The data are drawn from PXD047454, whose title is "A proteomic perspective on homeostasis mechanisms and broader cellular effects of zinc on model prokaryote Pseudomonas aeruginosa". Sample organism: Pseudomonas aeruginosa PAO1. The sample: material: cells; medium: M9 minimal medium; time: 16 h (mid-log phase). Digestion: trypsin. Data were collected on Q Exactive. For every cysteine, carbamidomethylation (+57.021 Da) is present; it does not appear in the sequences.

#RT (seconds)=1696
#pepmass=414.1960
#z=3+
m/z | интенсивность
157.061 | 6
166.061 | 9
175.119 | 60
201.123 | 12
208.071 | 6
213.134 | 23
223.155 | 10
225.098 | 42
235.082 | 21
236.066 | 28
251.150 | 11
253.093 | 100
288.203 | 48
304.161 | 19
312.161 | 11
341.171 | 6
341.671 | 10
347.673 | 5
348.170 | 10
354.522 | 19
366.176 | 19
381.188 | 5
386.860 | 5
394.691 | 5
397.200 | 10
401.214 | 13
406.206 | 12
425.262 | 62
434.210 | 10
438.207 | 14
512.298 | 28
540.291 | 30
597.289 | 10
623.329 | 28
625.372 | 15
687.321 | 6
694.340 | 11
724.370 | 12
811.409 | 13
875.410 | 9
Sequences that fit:
* DHLSTM(ox)DHLR (99%)
Mods: oxidation on M6
Theoretical neutral mass: 1239.5666 Da
Mass error: -0.4 ppm
Intensity explained: 71%
Backbone bonds with an ion: 8 of 9
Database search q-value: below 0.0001
Protein: Protein translocase subunit SecA (secA, Q9LCT3)
Observed mass: 1239.566 Da
Order taken from the database: D1-H2
Peaks accounted for: 175.119 y1, 288.203 y2, 425.262 y3, 213.134 y3++, 540.291 y4, 687.321 y5, 394.691 y6++, 875.410 y7, 438.207 y7++, 253.093 b2, 366.176 b3, 623.329 y5-CH4SO, 724.370 y6-CH4SO, 811.409 y7-CH4SO, 406.206 y7-CH4SO++, 235.082 b2-H2O, 348.170 b3-H2O, 225.098 a2, 201.123 internal LS, 223.155 internal HL-CO, 251.150 internal HL